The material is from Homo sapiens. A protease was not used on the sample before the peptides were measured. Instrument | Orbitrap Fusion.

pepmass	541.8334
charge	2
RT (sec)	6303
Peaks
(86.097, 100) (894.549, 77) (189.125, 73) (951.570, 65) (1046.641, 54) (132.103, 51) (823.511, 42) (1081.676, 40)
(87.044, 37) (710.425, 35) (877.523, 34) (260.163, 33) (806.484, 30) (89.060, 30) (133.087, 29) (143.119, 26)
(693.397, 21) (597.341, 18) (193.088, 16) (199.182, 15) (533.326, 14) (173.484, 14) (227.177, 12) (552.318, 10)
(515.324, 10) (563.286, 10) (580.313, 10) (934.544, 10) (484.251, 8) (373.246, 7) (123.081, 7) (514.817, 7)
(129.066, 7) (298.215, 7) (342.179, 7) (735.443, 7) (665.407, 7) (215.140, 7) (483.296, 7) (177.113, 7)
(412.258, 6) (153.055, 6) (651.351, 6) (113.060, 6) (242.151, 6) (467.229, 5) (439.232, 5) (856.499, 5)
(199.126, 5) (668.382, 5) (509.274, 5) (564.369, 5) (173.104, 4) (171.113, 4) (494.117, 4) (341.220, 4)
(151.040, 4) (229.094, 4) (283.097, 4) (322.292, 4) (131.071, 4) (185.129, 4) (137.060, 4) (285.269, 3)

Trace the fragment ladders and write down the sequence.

The 2+ precursor at m/z 541.8334 corresponds to a neutral mass of 1081.652 Da.

y ladder from the C-terminus, baseline water + proton = 19.018:
y1 132.103: +113.085 = L/I
y2 189.125: +57.022 = G
y3 260.163: +71.038 = A
y4 373.246: +113.083 = L/I
y 856.499: +483.253 = an unread stretch
From the end of the y ladder to the whole peptide (MH+): 226.16 = maybe L/I + L/I

From the N-terminus, the b series, with one proton (1.007) as its origin:
b2 227.177: +226.170 = maybe L/I + L/I
b3 298.215: +71.038 = A
b5 483.296: +185.081 = possibly A + N, or G + Q (order not shown)
b6 597.341: +114.045 = N
b7 710.425: +113.084 = L/I
b8 823.511: +113.086 = L/I
b9 894.549: +71.038 = A
b10 951.570: +57.021 = G
Delta (MH+ - H2O - last b): 113.08 = L/I

So far the sequence reads [226.170 Da]A[185.081 Da]NLLAGL, with masses in place of the unread parts. Mass does not tell L from I, so L stands for either.

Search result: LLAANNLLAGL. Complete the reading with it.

226.170: LL, 226.168 by calculation
185.081: AN, 185.080 by calculation
Total: 1081.650 Da calculated, 1081.652 Da from the precursor.

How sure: 0.99
Ion assignments: immonium L/I = 86.097 | b9 = 894.549 | y2 = 189.125 | b10 = 951.570 | y1 = 132.103 | b8 = 823.511 | b7 = 710.425 | b9-NH3 = 877.523 | y3 = 260.163 | b8-NH3 = 806.484 | b7-NH3 = 693.397 | b6 = 597.341 | a2 = 199.182 | p-NH3²⁺ = 533.326 | b2 = 227.177 | b6-NH3 = 580.313 | b10-NH3 = 934.544 | y4 = 373.246 | internal AG = 129.066 | b3 = 298.215 | internal NNL = 342.179 | b5 = 483.296 | internal NLLA = 412.258 | y3-H2O = 242.151 | y9 = 856.499 | y2-H2O = 171.113 | internal NLL = 341.220 | internal NN = 229.094 | internal LA = 185.129